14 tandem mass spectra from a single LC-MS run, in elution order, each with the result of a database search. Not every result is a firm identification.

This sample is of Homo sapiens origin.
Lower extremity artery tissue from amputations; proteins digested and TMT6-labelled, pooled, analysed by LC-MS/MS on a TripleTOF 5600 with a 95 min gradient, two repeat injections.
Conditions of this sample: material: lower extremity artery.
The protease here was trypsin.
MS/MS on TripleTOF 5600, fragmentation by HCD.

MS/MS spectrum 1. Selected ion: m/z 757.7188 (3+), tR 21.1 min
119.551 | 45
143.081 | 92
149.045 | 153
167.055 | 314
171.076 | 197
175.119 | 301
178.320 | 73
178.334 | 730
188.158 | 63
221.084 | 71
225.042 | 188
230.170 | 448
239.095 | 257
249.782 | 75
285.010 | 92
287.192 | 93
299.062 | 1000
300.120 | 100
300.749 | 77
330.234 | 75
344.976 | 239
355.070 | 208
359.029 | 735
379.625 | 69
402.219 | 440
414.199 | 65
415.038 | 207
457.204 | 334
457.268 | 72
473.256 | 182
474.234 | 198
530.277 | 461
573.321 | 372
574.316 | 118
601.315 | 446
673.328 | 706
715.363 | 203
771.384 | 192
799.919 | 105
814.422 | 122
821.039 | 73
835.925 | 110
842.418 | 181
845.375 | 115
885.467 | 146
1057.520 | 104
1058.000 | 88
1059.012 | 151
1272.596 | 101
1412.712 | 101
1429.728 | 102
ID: [TMT6plex]-GDAGAP[Oxidation]GAP[Oxidation]GGK[TMT6plex]GDAGAP[Oxidation]GER [75%]
Assigned peaks:
y1 175.119
cleaved tag 230.170
b1 287.192
int P[Oxidation]GE 300.120
b2 402.219
y4-17 457.204
b3 473.256
y4 474.234
b4 530.277
a5 573.321
b5 601.315
y7 673.328
y13^2 715.363
b7 771.384
b14^2 799.919
a8 814.422
y16^2 835.925
b8 842.418
y9 845.375
y13-17 1412.712
y13 1429.728

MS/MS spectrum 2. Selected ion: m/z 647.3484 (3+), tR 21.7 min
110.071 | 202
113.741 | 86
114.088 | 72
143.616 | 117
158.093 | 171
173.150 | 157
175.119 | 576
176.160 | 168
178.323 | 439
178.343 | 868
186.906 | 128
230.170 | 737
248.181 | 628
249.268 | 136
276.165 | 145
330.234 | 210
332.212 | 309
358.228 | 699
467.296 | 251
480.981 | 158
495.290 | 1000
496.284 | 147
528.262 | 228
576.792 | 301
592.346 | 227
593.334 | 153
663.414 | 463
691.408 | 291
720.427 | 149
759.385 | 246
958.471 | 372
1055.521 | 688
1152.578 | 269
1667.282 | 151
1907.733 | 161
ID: [TMT6plex]-QHPVPPPAQNQN[Deamidated]QVR [45%] or [TMT6plex]-QHPVPPPAQN[Deamidated]QNQVR [30%] or [TMT6plex]-QHPVPPPAQNQNQ[Deamidated]VR [15%] or [TMT6plex]-QHPVPPPAQNQ[Deamidated]NQVR [5%]
Assigned peaks, taking the likeliest candidate:
immonium H 110.071
y1-17 158.093
y1 175.119
cleaved tag 230.170
a1 330.234
b1 358.228
a2 467.296
b2 495.290
y9^2 528.262
y10^2 576.792
b3 592.346
a4 663.414
b4 691.408
y6 759.385
y8 958.471
y9 1055.521
y10 1152.578

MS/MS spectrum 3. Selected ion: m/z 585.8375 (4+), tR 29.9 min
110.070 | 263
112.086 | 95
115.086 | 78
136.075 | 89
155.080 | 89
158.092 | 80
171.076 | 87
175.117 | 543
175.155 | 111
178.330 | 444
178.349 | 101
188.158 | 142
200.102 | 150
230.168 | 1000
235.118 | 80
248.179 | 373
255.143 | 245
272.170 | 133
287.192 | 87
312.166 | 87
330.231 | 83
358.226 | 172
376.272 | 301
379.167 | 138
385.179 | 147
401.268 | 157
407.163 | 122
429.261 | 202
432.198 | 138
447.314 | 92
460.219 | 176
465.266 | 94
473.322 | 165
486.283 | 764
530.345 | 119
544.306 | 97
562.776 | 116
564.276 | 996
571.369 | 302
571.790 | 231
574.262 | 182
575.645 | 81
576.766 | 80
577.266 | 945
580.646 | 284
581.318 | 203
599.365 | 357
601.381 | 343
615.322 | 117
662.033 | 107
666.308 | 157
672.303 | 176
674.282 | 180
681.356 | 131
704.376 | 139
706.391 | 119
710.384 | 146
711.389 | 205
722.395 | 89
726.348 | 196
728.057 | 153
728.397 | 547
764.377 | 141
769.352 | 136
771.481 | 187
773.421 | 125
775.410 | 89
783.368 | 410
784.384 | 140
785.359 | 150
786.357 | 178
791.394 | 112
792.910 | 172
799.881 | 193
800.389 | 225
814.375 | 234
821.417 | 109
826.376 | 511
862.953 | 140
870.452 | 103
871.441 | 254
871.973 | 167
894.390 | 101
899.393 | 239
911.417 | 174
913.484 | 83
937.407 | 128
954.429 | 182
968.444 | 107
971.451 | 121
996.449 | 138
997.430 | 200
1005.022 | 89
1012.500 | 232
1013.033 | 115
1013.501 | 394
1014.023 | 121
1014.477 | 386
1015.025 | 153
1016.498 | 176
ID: [TMT6plex]-GAAGLP[Oxidation]GP[Oxidation]K[TMT6plex]GDRGDAGPK[TMT6plex] [70%]
Assigned peaks:
immonium R-17 112.086
cleaved tag 230.168
b1 287.192
a2 330.231
b2 358.226
y1 376.272
a3 401.268
b3 429.261
y7^2 465.266
y2 473.322
b4 486.283
y3 530.345
a5 571.369
b14^3 580.646
y13^3 581.318
b5 599.365
y4 601.381
b11^2 706.391
y6 773.421
y13-17^2 862.953

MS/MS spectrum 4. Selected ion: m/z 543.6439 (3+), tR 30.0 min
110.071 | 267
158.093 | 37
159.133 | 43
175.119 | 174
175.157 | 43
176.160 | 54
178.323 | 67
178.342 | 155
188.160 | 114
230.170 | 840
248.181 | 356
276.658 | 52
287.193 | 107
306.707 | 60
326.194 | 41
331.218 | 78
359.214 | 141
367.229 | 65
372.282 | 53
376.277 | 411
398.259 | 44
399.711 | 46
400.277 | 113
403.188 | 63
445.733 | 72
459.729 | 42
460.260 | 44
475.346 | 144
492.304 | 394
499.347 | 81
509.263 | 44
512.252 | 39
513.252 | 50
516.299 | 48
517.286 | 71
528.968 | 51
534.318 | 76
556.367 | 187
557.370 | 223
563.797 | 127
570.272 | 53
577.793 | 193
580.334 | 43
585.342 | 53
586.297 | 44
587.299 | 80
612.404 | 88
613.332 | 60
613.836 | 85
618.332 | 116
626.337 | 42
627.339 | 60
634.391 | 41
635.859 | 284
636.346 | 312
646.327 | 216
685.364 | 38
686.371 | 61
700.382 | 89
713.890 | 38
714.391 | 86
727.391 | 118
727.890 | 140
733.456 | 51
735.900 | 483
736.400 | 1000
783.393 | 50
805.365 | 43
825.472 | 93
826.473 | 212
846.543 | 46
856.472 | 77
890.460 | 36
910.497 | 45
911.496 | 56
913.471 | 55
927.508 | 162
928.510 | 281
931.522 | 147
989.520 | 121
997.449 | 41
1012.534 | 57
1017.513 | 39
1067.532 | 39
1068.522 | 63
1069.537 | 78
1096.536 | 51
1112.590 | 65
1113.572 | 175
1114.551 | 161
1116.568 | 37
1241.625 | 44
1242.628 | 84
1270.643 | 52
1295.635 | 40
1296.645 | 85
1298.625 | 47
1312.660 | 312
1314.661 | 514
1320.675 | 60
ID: none found

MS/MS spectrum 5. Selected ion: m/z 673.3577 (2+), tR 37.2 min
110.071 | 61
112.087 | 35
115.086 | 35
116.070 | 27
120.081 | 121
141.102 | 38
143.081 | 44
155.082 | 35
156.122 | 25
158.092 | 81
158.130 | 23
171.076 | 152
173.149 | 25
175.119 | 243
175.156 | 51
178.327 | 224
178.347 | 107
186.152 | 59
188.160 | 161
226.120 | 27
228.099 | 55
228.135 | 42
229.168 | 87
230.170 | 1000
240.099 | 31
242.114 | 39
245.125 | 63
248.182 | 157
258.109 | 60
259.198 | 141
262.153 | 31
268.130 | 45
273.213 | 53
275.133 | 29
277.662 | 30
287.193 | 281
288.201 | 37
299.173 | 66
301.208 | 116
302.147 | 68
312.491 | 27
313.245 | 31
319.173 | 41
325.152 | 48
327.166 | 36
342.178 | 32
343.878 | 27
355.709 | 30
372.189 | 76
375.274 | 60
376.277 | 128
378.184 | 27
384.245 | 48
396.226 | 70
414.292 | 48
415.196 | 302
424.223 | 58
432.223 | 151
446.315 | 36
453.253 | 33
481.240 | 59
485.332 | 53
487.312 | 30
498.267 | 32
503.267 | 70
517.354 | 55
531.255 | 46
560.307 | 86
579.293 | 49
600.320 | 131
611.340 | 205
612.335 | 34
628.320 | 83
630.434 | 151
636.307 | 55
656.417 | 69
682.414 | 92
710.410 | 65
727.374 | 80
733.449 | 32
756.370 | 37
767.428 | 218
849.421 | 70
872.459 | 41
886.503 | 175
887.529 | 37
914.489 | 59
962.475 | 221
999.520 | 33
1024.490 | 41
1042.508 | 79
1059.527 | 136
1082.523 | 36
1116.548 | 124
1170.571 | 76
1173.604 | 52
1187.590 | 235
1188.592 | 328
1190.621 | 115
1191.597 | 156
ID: [TMT6plex]-GPP[Oxidation]GGVGFP[Oxidation]GSR [90%]
Assigned peaks:
immonium R-17 112.087
immonium F 120.081
y1-17 158.092
y1 175.119
int P[Oxidation]GG 228.099
cleaved tag 230.170
int P[Oxidation]GS-18 240.099
y2-17 245.125
int P[Oxidation]GS 258.109
a1 259.198
y2 262.153
int PP[Oxidation]G 268.130
b1 287.193
y3-17 302.147
y3 319.173
int PP[Oxidation]GG 325.152
int P[Oxidation]GGV 327.166
b2 384.245
y4-17 415.196
int PP[Oxidation]GGV 424.223
y4 432.223
int PP[Oxidation]GGVG 481.240
int P[Oxidation]GGVGF 531.255
y5 579.293
b5 611.340
y6 636.307
a6 682.414
b6 710.410
b7 767.428
y9 849.421
a8 886.503
b8 914.489
y10 962.475
y11-17 1042.508
y11 1059.527

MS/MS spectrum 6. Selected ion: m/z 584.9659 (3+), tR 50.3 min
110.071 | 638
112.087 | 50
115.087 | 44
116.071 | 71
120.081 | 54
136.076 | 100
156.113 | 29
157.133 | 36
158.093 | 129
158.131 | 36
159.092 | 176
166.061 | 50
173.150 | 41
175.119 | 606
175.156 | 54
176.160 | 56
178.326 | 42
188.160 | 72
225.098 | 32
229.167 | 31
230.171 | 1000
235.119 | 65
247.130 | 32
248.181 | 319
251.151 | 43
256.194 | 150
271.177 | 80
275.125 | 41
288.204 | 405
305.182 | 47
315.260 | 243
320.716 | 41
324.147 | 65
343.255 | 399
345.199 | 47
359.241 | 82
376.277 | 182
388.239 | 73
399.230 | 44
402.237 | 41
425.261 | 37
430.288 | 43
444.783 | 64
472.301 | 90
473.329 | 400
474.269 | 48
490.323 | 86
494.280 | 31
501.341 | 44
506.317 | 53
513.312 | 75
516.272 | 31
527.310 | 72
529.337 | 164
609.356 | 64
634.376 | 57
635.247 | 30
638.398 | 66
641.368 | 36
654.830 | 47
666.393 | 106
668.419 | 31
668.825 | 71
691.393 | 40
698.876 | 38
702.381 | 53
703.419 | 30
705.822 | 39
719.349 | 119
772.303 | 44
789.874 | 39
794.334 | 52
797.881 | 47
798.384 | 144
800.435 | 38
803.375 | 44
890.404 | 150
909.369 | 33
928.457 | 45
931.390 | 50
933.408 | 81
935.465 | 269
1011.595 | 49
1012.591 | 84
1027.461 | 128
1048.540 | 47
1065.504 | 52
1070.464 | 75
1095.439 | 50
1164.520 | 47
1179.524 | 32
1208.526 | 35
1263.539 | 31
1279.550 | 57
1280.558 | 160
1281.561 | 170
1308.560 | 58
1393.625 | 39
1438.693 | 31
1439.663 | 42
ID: none found

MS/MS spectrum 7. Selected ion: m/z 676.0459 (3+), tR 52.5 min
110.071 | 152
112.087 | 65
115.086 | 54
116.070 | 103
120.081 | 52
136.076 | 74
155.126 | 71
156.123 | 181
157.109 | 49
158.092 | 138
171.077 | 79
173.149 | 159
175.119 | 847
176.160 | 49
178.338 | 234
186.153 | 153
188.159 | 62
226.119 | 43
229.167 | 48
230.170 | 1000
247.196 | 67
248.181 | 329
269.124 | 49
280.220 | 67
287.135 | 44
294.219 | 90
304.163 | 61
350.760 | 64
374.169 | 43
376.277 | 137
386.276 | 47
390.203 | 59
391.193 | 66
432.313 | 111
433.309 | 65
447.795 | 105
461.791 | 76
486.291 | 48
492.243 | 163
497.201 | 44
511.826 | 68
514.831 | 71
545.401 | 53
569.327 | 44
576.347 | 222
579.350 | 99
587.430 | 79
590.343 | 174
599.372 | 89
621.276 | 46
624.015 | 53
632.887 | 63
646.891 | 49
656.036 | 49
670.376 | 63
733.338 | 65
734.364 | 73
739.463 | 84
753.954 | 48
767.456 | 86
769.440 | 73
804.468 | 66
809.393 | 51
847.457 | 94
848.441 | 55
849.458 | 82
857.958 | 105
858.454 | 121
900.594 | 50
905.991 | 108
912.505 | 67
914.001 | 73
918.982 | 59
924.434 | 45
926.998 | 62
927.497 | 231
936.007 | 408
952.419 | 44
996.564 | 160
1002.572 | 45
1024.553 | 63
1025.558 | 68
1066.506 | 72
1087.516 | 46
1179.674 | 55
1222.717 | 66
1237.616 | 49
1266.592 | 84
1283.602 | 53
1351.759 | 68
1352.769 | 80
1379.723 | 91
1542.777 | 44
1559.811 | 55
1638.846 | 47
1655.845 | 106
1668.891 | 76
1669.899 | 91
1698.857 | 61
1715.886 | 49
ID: [TMT6plex]-K[TMT6plex]LAEQELIETSER with a sodium ion in place of a proton (+21.982 Da) (unlocalised) [90%]
Assigned peaks:
immonium R-17 112.087
y1-18 157.109
y1-17 158.092
y1 175.119
cleaved tag 230.170
y2-17 287.135
b1^2 294.219
y2 304.163
b2^2 350.760
y3-17 374.169
b3^2 386.276
y3 391.193
y4 492.243
b5^2 514.831
b1 587.430
b6^2 590.343
y5 621.276
b7^2 646.891
precursor-17^3 670.376
y6 734.364
y7 847.457
b4 900.594
b6 1179.674

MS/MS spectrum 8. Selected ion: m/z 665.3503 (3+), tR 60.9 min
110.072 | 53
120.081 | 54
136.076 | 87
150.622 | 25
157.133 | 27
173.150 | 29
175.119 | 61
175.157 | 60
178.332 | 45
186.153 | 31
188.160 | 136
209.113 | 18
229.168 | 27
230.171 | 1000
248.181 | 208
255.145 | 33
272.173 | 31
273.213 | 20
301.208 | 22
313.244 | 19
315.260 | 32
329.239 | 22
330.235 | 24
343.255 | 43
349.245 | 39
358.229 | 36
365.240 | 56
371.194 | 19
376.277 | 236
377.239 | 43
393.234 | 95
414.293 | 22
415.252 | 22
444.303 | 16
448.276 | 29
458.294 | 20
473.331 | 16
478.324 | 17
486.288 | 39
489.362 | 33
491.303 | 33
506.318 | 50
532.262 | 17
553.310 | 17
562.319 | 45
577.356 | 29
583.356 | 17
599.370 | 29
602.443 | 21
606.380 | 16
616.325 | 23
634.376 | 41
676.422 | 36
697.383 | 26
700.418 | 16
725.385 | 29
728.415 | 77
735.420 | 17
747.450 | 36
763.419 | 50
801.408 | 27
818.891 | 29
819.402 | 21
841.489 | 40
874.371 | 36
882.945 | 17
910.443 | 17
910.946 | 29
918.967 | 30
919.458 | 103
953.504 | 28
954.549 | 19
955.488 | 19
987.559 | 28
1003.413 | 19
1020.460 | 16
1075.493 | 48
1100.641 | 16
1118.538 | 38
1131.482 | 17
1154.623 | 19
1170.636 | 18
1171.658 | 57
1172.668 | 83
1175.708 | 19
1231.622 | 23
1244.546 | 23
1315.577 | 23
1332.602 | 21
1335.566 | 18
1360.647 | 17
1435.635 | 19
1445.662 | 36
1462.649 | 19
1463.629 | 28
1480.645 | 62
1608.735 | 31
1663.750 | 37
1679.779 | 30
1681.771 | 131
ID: not identified

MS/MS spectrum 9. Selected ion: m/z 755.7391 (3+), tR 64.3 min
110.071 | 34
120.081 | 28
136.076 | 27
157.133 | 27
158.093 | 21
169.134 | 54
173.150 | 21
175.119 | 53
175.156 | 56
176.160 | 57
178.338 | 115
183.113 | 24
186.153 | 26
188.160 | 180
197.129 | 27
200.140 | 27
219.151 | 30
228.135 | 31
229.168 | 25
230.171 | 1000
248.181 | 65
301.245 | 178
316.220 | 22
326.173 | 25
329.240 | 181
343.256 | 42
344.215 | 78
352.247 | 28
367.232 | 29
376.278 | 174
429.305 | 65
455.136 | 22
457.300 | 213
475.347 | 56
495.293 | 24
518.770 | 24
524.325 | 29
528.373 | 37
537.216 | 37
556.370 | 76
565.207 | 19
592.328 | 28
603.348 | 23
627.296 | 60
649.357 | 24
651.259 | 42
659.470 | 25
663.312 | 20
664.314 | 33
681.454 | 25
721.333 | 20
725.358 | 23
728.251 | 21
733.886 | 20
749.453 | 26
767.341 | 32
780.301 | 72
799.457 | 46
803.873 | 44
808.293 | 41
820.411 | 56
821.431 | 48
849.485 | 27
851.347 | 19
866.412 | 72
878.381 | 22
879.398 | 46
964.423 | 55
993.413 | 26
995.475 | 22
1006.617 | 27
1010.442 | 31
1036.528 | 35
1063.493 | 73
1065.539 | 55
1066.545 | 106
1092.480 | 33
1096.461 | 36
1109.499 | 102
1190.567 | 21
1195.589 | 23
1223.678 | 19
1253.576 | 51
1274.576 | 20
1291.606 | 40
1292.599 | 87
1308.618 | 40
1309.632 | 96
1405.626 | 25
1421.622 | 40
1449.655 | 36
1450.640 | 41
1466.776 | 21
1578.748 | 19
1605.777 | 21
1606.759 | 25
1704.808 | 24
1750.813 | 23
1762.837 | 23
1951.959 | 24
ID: [TMT6plex]-VQVQDNEGC[Carbamidomethyl]PVEALVK[TMT6plex] with a sodium ion in place of a proton (+21.982 Da) (unlocalised) [90%]
Assigned peaks:
cleaved tag 230.171
a1 301.245
b1 329.240
y1 376.278
a2 429.305
b2 457.300
y2 475.347
a3 528.373
b3 556.370
y4 659.470
y11^2 733.886
b5 799.457
y7 1006.617
y9 1223.678
a12 1578.748
b12 1606.759

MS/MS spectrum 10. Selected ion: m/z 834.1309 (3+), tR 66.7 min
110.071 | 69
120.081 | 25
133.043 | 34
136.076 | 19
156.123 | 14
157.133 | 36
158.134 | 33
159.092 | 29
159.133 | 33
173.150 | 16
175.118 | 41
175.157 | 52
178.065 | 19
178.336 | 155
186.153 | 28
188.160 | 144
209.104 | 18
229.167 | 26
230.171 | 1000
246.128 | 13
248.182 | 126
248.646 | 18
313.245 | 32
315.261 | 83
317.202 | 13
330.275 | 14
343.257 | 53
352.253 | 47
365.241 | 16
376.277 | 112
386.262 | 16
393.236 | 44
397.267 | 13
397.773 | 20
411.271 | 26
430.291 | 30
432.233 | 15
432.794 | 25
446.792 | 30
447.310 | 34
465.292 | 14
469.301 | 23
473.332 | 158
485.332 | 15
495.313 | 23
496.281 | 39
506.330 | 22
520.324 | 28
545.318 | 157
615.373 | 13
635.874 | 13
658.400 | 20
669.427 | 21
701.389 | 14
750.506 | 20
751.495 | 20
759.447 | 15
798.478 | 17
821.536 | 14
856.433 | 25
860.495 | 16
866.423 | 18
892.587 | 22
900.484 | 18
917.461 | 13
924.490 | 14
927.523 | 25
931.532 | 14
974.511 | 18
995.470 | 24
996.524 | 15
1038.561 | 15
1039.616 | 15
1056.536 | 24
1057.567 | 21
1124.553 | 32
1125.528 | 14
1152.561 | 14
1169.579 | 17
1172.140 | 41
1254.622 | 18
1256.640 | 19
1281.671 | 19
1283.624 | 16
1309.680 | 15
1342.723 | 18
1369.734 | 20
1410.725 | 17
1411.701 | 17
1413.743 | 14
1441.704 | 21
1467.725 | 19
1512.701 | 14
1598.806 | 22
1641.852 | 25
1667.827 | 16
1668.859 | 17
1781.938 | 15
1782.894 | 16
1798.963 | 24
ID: [TMT6plex]-ISDLTTNLAEEEEK[TMT6plex]AK[TMT6plex] + a sodium ion in place of a proton (+21.982 Da) (site open) [40%]
Assigned peaks:
cleaved tag 230.171
a1 315.261
b1 343.257
y1 376.277
b2 430.291
y2 447.310
b3 545.318
b4 658.400
b5 759.447
b6 860.495
b10 1309.680
y7 1342.723
y8 1413.743

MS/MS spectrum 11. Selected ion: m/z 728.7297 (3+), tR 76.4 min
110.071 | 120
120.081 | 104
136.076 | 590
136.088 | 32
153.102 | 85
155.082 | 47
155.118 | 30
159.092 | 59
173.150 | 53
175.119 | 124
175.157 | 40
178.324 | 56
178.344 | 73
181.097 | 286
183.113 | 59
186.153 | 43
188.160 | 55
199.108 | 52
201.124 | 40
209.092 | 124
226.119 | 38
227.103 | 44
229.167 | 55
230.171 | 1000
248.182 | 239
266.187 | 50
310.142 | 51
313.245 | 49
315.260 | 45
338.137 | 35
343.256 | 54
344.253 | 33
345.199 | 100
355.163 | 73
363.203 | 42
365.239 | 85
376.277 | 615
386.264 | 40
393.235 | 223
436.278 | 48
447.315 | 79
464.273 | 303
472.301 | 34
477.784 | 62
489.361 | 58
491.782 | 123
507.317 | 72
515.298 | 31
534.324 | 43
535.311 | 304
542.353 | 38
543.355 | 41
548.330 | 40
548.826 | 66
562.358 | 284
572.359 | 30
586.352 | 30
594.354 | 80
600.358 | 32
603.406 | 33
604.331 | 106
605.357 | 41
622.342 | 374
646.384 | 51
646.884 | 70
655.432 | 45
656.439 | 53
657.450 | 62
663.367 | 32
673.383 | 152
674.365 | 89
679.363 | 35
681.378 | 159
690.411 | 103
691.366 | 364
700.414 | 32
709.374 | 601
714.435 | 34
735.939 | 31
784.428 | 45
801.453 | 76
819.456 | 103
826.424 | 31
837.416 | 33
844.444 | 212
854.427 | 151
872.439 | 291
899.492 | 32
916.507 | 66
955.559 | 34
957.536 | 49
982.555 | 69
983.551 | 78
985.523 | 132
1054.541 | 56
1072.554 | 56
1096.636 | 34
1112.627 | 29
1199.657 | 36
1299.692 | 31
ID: [TMT6plex]-YAASSYLSLT[Dehydrated]PEQWK[TMT6plex] [85%]
Assigned peaks:
immonium Y 136.076
int T[Dehydrated]P-28 153.102
immonium W 159.092
int T[Dehydrated]P 181.097
int LS-18 183.113
int PE-28 199.108
int LS 201.124
int PE-18 209.092
int PE 227.103
cleaved tag 230.171
int T[Dehydrated]PE 310.142
int SSY 338.137
int PEQ 355.163
a1 365.239
y1 376.277
b1 393.235
a2 436.278
b2 464.273
a3 507.317
b3 535.311
y2 562.358
b4-18 604.331
b4 622.342
a5 681.378
y3 690.411
b5-18 691.366
b5 709.374
y4-18 801.453
y4 819.456
a6 844.444
b6-18 854.427
b6 872.439
y5-17 899.492
y5 916.507
b7 985.523
b8-18 1054.541
b8 1072.554
y7 1112.627
y8 1199.657

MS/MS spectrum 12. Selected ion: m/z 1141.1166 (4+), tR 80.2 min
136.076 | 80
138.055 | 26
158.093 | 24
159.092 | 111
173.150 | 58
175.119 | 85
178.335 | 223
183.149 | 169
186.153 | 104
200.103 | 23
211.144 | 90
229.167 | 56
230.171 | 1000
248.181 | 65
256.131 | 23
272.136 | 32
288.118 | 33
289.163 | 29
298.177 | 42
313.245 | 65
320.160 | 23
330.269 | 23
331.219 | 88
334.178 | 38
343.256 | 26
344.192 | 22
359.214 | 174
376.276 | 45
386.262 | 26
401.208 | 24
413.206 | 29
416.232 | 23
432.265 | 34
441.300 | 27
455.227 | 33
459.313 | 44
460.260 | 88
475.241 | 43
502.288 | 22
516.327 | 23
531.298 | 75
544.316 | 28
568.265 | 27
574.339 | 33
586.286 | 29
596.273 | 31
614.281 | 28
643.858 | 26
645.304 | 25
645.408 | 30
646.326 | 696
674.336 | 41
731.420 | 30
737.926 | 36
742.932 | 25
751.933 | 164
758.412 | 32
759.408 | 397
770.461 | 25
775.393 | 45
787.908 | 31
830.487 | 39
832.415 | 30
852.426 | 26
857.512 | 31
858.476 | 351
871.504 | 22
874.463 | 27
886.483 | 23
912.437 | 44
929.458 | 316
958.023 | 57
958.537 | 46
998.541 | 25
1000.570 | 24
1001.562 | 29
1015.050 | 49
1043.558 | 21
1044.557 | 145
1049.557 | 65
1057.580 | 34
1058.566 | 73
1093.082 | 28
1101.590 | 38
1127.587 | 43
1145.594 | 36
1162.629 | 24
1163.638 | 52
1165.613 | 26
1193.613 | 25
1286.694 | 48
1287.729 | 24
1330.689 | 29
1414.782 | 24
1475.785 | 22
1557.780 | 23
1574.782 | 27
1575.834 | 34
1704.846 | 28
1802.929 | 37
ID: [TMT6plex]-ETADLVWTK[TMT6plex]PLSDGGSPILGYVVEC[Carbamidomethyl]QK[TMT6plex]PGTAQWNR selected as M+1 [99%]
Assigned peaks:
immonium Y 136.076
y1-17 158.093
immonium W 159.092
y1 175.119
int PL-28 183.149
int AQ 200.103
int PL 211.144
cleaved tag 230.171
int PGT 256.131
y2-17 272.136
int TAD 288.118
y2 289.163
int PLS 298.177
int GYV 320.160
a1 331.219
int LGY 334.178
b1 359.214
int PLSD 413.206
a2 432.265
int TK[TMT6plex]-18 441.300
int PGTAQ 455.227
int TK[TMT6plex] 459.313
b2 460.260
y3 475.241
b3 531.298
int PILGY 544.316
y9^2 643.858
b4 646.326
y5 674.336
b9-18^2 742.932
b9^2 751.933
b5 759.408
y6 775.393
y11^2 787.908
a6 830.487
y7 832.415
y12^2 852.426
b6 858.476
y8-17 912.437
y8 929.458
b13^2 958.023
b15^2 1015.050
b7 1044.557
b16-18^2 1049.557
b16^2 1058.566
b8-18 1127.587
b8 1145.594
b18^2 1163.638
y18-18^2 1165.613
y9 1286.694
y10 1414.782
y11-17 1557.780
y11 1574.782
y13 1802.929

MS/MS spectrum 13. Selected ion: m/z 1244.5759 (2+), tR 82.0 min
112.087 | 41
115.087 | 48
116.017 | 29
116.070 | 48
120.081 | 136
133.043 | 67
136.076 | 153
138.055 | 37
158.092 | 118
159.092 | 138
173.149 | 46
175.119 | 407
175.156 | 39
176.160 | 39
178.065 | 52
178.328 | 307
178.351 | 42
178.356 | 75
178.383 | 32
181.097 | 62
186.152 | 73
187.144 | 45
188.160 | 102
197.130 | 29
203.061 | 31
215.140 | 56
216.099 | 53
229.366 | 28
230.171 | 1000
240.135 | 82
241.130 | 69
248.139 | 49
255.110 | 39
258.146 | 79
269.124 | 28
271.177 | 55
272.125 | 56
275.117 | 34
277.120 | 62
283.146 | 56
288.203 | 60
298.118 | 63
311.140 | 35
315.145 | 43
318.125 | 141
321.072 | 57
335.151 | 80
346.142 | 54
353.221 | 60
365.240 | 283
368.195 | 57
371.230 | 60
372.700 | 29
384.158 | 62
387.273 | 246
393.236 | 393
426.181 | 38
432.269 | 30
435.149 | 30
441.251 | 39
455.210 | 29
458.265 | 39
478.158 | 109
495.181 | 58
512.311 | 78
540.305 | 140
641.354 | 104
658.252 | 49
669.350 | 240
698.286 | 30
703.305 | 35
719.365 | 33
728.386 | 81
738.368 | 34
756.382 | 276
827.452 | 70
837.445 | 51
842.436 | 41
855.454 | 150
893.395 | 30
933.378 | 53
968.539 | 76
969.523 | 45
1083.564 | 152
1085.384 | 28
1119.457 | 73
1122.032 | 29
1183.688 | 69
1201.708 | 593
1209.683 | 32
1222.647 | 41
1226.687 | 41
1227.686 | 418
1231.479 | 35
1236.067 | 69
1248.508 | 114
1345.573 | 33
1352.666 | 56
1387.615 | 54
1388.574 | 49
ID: [TMT6plex]-YFESVLDREWQFYC[Carbamidomethyl]C[Carbamidomethyl]R selected as M+1 [99%]
Assigned peaks:
immonium R-17 112.087
immonium F 120.081
immonium C(cam) 133.043
immonium Y 136.076
y1-17 158.092
immonium W 159.092
y1 175.119
cleaved tag 230.171
y2-17 318.125
y2 335.151
a1 365.240
b1 393.236
y3-17 478.158
y3 495.181
a2 512.311
b2 540.305
a3 641.354
y4 658.252
b3 669.350
a4 728.386
b4-18 738.368
b4 756.382
a5 827.452
b5-18 837.445
b5 855.454
y6 933.378
b6 968.539
b7 1083.564
y7 1119.457
b8-17 1222.647
y8-17 1231.479
y8 1248.508

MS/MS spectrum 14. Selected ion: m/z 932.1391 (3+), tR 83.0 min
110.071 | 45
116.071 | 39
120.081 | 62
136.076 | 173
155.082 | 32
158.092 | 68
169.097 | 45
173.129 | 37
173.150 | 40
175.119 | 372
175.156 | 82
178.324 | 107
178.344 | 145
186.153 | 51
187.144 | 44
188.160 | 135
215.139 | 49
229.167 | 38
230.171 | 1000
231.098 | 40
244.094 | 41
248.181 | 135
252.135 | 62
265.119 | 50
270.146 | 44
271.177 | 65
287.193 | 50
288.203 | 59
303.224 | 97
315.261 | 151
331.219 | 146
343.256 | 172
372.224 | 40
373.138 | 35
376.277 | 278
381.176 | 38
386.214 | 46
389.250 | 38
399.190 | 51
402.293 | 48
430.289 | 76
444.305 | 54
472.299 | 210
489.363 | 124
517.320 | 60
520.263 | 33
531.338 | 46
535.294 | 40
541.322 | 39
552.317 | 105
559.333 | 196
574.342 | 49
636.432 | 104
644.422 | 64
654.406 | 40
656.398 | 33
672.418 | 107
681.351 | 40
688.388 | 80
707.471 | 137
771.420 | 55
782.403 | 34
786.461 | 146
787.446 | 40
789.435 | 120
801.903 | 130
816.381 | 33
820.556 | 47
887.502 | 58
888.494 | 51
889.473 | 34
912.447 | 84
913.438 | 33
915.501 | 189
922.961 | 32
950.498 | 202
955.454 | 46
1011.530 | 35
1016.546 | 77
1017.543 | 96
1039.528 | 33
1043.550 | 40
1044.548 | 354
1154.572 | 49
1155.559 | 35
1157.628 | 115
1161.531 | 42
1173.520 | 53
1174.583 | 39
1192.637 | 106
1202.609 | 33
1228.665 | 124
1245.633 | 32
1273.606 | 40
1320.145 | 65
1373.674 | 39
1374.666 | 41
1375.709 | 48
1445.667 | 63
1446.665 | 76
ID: [TMT6plex]-TVSGNTVEYALTDLEPATEYTLR plus a sodium ion in place of a proton (+21.982 Da), site not determined [90%]
Assigned peaks:
immonium Y 136.076
y1-17 158.092
y1 175.119
cleaved tag 230.171
int PAT-18 252.135
int PAT 270.146
y2-17 271.177
y2 288.203
a1 303.224
b1 331.219
y3-17 372.224
y3 389.250
int EPAT 399.190
a2 402.293
b2 430.289
b3 517.320
y4-17 535.294
y4 552.317
b4 574.342
y5 681.351
b5 688.388
b6-18 771.420
y6 782.403
b6 789.435
b7 888.494
y8 950.498
a8 1011.530
b8 1039.528
y10 1192.637
b9 1202.609
a10 1245.633
b10 1273.606